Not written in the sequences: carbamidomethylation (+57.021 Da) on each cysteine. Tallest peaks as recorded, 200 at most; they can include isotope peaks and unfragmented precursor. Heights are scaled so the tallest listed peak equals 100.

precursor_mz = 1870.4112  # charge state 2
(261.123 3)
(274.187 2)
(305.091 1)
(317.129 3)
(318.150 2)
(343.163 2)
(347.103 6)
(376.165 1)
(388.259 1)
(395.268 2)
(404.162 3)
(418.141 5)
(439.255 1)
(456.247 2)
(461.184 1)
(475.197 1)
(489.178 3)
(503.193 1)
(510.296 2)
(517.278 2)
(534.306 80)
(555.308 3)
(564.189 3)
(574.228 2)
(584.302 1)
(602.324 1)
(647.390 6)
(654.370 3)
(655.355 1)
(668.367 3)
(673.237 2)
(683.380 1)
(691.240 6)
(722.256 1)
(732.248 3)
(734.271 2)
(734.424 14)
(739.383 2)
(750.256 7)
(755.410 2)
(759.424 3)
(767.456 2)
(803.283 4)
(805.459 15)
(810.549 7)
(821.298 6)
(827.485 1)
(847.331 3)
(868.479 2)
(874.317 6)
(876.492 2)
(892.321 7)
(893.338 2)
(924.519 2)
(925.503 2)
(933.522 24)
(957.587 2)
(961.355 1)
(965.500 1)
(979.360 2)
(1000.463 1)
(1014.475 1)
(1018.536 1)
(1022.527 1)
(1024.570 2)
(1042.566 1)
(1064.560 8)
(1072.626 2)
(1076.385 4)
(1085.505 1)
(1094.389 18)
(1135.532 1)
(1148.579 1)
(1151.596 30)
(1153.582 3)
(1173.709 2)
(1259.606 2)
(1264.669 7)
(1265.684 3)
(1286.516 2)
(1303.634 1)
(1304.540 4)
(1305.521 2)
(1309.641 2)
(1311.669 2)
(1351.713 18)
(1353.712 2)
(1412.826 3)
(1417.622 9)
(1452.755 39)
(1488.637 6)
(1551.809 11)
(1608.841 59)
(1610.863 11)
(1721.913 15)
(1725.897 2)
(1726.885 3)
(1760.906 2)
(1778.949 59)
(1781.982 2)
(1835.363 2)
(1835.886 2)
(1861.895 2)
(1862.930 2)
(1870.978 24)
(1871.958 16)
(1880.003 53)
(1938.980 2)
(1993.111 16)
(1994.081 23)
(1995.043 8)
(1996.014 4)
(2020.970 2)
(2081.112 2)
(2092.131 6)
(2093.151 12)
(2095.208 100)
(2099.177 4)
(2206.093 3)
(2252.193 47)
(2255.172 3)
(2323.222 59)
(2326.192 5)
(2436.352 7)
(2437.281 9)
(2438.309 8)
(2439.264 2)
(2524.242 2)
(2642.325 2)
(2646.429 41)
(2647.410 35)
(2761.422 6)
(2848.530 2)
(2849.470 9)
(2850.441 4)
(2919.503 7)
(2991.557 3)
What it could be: {"SCGVCGEAASDPLLACVLTGLGVTSLSMGAASIPYVR": "99%"}
Modifications: only the fixed ones
Theoretical neutral mass: 3738.8089 Da
Precursor error: -0.3 ppm
Measured neutral mass: 3738.808 Da
Residues the ladder does not order: S1-G3, G6-E7, P12-L13, P34-Y35, V36-R37
Assigned peaks: {"534.306": "y4", "2323.222": "y23", "1608.841": "y16", "1778.949": "y18", "1880.003": "y19", "2252.193": "y22", "2646.429": "y26", "1452.755": "y14", "1151.596": "y11", "933.522": "y9", "1094.389": "b11", "1351.713": "y13", "1993.111": "y20", "805.459": "y7", "1721.913": "y17", "734.424": "y6", "2093.151": "y21 iso1", "1551.809": "y15", "1417.622": "b14", "1064.560": "y10", "750.256": "b7", "2436.352": "y24", "2919.503": "y29", "892.321": "b9", "1264.669": "y12", "821.298": "b8", "347.103": "int(CGE)", "647.390": "y5", "874.317": "b9-H2O", "2761.422": "y27", "2092.131": "y21", "1488.637": "b15", "418.141": "int(CGEA)", "1304.540": "b13", "1076.385": "b11-H2O", "803.283": "b8-H2O", "564.189": "b5", "654.370": "int(PLLACV)", "1153.582": "y23-NH3²⁺", "261.123": "int(PY)", "404.162": "b4", "317.129": "int(CGV)", "732.248": "b7-H2O", "876.492": "y8", "2848.530": "y28", "517.278": "y4-NH3", "979.360": "b10", "1861.895": "precursor-NH3²⁺", "395.268": "int(PLLA)", "274.187": "y2", "1286.516": "b13-H2O", "1760.906": "y18-H2O", "305.091": "b3", "961.355": "b10-H2O", "439.255": "int(DPLL)", "376.165": "a4", "722.256": "a7"}

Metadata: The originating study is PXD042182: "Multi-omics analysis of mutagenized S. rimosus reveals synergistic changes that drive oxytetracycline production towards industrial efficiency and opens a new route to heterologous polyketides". Species: Streptomyces rimosus subsp. rimosus. The sample: material: cells. Proteins were proteolysed with trypsin. MS used: Q Exactive HF. The software merged each recognised isotope cluster into one peak at charge 1.